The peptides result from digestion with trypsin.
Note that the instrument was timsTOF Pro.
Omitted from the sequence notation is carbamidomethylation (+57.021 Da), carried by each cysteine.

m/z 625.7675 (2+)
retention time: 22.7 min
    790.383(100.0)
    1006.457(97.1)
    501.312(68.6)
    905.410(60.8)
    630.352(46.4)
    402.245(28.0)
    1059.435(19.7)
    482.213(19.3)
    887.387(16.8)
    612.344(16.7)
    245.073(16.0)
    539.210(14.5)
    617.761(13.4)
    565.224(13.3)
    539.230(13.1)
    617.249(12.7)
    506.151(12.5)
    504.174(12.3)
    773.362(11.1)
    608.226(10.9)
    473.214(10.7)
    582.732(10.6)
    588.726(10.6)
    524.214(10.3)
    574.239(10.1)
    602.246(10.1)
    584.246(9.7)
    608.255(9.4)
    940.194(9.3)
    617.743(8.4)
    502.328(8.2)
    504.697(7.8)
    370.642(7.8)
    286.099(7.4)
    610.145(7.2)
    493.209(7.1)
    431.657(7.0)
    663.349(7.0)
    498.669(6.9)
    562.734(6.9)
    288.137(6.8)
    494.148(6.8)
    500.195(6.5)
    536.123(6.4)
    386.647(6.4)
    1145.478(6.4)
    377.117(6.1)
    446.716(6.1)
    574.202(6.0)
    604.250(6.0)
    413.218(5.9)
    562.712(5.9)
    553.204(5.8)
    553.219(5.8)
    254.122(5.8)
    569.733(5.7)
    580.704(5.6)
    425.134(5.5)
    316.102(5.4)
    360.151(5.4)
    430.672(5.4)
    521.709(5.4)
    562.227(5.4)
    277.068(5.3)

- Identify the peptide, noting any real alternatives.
  DETDCEVINR (prob. 99%)

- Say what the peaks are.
  402.25 [y3 +INR]; 501.31 [y4 +V]; 630.35 [y5 +E]; 790.38 [y6 +C]; 905.41 [y7 +D]; 1006.46 [y8 +T]; 245.07 [b2 +DE]; 612.34 [y5-H2O]; 773.36 [y6-NH3]; 617.25 [precursor-NH3++]; 504.17 [int. DCEV]; 506.15 [int. ETDC]